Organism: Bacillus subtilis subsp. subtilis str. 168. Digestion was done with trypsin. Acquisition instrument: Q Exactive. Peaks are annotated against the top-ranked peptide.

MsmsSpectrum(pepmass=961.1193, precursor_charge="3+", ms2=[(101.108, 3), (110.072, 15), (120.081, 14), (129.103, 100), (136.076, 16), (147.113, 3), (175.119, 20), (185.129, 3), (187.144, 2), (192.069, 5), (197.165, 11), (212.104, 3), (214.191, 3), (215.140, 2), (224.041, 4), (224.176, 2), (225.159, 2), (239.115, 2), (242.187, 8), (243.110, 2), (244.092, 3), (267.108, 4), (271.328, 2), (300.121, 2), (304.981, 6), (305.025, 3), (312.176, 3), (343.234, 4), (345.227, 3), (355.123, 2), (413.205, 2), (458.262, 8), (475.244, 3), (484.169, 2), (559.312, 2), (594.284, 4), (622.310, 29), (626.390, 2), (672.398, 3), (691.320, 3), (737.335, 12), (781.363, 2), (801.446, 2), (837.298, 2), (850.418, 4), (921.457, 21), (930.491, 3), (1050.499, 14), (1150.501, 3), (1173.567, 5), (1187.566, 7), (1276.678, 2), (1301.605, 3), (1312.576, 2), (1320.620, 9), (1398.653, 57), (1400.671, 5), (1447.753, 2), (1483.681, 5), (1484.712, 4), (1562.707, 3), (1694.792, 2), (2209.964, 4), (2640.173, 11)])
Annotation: 175.12 y1 +R, 312.18 y2 +H, 475.24 y3 +Y, 622.31 y4 +F, 737.34 y5 +D, 850.42 y6 +I, 921.46 y7 +A, 1050.50 y8 +E, 1187.57 y9 +H, 594.28 y9(2+), 1301.61 y10 +N, 1398.65 y11 +P, 781.36 y12(2+) +Y, 2209.96 y17, 2640.17 y21, 242.19 b2 +KI, 343.23 b3 +T, 458.26 b4 +D, 559.31 b5 +T, 672.40 b6 +I, 801.45 b7 +E, 930.49 b8 +E, 1173.57 b10 +NE, 1320.62 b11 +F, 1483.68 b12 +Y, 1694.79 b14 +PN, 691.32 y11-NH3(2+), 224.18 b2-H2O, 225.16 b2-NH3, 101.11 a1, 214.19 a2, 185.13 AI internal, 187.14 IT-CO internal, 212.10 PN internal, 215.14 IT internal, 239.12 HE-CO internal, 244.09 EN internal, 267.11 HE internal, 110.07 H immonium, 120.08 F immonium, 136.08 Y immonium
Best candidate: KITDTIEENEFYPNHEAIDFYHR [0.99]
Modified residues: none | Molecular formula: C130H185N33O42 | Precursor error: +0.2 ppm | Bonds covered: 20 of 22 | Protein: Aryl-phospho-beta-D-glucosidase BglA (bglA, P42973) | Taxon: Bacillus subtilis | Measured neutral mass: 2880.336 Da | Order not fixed by the main ion series: K1-I2, N9-E10